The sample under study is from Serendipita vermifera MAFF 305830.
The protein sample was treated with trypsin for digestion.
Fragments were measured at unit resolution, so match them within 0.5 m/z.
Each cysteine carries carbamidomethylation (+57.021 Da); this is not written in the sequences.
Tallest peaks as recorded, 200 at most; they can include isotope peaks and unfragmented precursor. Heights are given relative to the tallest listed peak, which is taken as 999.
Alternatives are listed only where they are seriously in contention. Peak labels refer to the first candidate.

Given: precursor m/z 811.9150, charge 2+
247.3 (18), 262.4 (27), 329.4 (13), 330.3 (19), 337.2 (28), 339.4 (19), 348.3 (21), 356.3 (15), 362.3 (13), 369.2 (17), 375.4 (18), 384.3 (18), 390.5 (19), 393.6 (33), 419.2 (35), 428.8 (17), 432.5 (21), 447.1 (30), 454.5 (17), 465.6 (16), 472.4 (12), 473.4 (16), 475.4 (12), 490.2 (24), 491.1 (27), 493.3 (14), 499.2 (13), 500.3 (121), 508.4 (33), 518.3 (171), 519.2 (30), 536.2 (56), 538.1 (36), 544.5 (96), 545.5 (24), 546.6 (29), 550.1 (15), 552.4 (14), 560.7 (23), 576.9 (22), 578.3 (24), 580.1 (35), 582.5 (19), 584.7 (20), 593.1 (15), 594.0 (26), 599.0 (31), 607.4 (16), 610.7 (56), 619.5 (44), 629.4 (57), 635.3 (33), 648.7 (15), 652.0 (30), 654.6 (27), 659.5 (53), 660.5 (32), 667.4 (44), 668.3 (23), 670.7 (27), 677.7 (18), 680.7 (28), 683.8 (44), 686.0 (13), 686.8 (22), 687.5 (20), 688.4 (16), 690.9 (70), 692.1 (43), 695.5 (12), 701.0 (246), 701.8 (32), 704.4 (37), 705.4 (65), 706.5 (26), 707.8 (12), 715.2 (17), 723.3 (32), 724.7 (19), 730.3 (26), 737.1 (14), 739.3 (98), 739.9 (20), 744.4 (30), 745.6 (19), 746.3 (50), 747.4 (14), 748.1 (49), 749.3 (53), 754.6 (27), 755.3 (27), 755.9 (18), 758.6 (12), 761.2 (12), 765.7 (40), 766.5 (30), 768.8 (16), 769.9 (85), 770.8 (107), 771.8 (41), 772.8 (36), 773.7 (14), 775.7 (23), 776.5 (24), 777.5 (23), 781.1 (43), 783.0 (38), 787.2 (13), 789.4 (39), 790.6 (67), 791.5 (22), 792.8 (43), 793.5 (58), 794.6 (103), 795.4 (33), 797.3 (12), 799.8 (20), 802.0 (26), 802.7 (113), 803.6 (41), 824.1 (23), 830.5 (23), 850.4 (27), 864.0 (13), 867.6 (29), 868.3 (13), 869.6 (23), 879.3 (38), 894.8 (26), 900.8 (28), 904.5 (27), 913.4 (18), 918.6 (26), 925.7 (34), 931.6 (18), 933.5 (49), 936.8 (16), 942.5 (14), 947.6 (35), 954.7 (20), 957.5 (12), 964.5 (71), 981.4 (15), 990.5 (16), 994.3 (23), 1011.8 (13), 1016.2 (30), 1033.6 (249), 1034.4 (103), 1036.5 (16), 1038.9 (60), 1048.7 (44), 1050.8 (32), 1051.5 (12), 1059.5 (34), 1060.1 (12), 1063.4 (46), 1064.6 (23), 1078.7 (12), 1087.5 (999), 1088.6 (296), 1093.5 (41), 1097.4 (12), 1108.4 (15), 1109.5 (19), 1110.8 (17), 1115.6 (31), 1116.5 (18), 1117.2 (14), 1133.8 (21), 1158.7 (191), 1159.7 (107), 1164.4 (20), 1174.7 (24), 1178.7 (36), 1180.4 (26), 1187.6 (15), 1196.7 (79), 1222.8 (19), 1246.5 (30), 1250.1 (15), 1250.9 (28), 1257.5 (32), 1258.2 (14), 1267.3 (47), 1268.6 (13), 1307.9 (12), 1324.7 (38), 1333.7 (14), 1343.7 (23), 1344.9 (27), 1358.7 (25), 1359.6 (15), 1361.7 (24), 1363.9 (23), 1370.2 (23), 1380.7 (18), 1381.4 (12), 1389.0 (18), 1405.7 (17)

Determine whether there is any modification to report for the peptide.
No, there is none to report.

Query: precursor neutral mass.
The calculation (m/z − 1.00728) × 2 returns 1621.815 Da.

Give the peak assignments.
[(705.4, "y6+"), (933.5, "y8+"), (1087.5, "y10+"), (544.5, "y10++"), (1158.7, "y11+"), (1358.7, "y13+"), (536.2, "b5+"), (918.6, "b9+"), (1361.7, "b13+"), (518.3, "b5-H2O+"), (1343.7, "b13-H2O+"), (508.4, "a5+"), (802.7, "prec-H2O++"), (519.2, "b5-H2O+ M+1"), (706.5, "y6+ M+1"), (1088.6, "y10+ M+1"), (1159.7, "y11+ M+1"), (1359.6, "y13+ M+1")]

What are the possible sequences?
1. TYTVAPGDICLGISR	firm